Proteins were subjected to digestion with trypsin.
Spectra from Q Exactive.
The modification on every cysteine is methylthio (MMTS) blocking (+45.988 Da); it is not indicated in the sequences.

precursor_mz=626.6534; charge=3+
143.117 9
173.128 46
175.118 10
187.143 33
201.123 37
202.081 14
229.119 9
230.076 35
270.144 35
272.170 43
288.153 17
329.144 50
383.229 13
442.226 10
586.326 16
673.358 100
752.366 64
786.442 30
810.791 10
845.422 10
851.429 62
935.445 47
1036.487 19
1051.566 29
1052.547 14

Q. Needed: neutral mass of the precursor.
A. It comes to 1876.938 Da, via (m/z − 1.00728) × 3.

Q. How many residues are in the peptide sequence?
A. It has 17 residues.

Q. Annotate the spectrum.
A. 175.12: y1 +R, 272.17: y2 +P, 586.33: y5 +SNI, 673.36: y6 +S, 786.44: y7 +L, 935.45: y8 +C, 1036.49: y9 +T, 230.08: b2 +ND, 329.14: b3 +V, 442.23: b4 +L, 202.08: a2, 173.13: LS-CO internal, 201.12: LS internal, 270.14: LSS-H2O internal, 288.15: LSS internal

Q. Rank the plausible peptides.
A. NDVLSSLLTCLSSNIPR (0.99)

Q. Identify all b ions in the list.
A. b2, b3 and b4.

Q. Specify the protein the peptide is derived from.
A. Protein MSN5 (MSN5, P52918), residues 262 to 278.